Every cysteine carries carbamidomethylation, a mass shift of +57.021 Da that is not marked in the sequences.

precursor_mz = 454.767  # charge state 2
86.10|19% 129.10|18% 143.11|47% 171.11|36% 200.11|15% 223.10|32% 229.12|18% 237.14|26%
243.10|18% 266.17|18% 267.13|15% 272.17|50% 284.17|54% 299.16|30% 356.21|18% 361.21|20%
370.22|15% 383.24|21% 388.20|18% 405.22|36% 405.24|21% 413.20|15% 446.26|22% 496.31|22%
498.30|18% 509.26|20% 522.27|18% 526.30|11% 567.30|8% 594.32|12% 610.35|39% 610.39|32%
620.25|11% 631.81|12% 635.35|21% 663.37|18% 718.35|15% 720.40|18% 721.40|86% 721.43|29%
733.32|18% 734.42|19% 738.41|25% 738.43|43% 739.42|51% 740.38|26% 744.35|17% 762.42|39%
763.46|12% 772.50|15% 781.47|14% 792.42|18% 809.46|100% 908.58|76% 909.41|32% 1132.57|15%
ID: VAQNIVHK - 99%
Modified residues: none | Elemental formula: C40H69N13O11 | Intensity explained: 37% | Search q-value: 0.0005 | Observed mass: 907.519 Da
Labelled peaks:
86.10|19%[unknown] 129.10|18%[y(1)-H2O] 143.11|47%[unknown] 171.11|36%[b(2)] 200.11|15%[unknown] 223.10|32%[unknown] 229.12|18%[unknown] 237.14|26%[unknown]
243.10|18%[unknown] 266.17|18%[unknown] 267.13|15%[unknown] 272.17|50%[unknown] 284.17|54%[y(2)] 299.16|30%[unknown] 356.21|18%[unknown] 361.21|20%[unknown]
370.22|15%[unknown] 383.24|21%[y(3)] 388.20|18%[unknown] 405.22|36%[unknown] 405.24|21%[y(7)^2] 413.20|15%[unknown] 446.26|22%[precursor-NH3^2] 496.31|22%[y(4)]
498.30|18%[a(5)] 509.26|20%[unknown] 522.27|18%[unknown] 526.30|11%[b(5)] 567.30|8%[unknown] 594.32|12%[unknown] 610.35|39%[y(5)] 610.39|32%[unknown]
620.25|11%[unknown] 631.81|12%[unknown] 635.35|21%[unknown] 663.37|18%[unknown] 718.35|15%[unknown] 720.40|18%[unknown] 721.40|86%[y(6)-NH3] 721.43|29%[unknown]
733.32|18%[unknown] 734.42|19%[unknown] 738.41|25%[unknown] 738.43|43%[y(6)] 739.42|51%[unknown] 740.38|26%[unknown] 744.35|17%[unknown] 762.42|39%[b(7)]
763.46|12%[unknown] 772.50|15%[unknown] 781.47|14%[unknown] 792.42|18%[y(7)-NH3] 809.46|100%[y(7)] 908.58|76%[unknown] 909.41|32%[unknown] 1132.57|15%[unknown]

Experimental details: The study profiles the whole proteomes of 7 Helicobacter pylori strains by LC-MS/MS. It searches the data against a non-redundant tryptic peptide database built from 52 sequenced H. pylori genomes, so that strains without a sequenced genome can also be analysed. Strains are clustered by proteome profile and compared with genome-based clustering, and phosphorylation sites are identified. Proteolysis was carried out with trypsin.